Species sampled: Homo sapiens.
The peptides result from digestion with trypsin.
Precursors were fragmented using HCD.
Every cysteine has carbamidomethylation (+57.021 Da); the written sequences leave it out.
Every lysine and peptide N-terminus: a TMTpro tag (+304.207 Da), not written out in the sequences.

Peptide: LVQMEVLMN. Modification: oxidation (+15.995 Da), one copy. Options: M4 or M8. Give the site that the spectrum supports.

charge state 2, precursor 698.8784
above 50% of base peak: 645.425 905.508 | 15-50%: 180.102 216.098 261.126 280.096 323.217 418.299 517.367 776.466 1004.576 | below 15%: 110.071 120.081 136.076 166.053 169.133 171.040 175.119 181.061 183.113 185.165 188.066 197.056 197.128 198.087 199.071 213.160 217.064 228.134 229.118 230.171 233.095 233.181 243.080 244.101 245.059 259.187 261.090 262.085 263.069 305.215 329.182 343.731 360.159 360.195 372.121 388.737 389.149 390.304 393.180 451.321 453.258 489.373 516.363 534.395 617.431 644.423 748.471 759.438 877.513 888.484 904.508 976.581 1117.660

Agreement with y2 at 280.096, b4 at 776.466 and b5 at 905.508 is found for M8 but not for M4. Site: M8. Peptide: LVQMEVLM[Oxidation]N.

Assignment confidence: almost certain
What each peak is: y2 (280.096), y3 (393.180), b1 (418.299), b2 (517.367), b3 (645.425), b4 (776.466), b5 (905.508), b6 (1004.576), b7 (1117.660), y2-CH4SO (216.098), y2-H2O (262.085), y2-NH3 (263.069), y3-CH4SO (329.182), b4-NH3 (759.438), b5-NH3 (888.484), a1 (390.304), a2 (489.373), a3 (617.431), a4 (748.471), a5 (877.513), a6 (976.581), internal VL-CO (185.165), internal VL (213.160), internal VQ (228.134), internal EV (229.118), internal ME-CO (233.095), internal ME-H2O (243.080), internal ME (261.090), internal LM[Oxidation] (261.126), internal MEV (360.159), internal VLM[Oxidation] (360.195), internal QME (389.149), cleaved tag (305.215)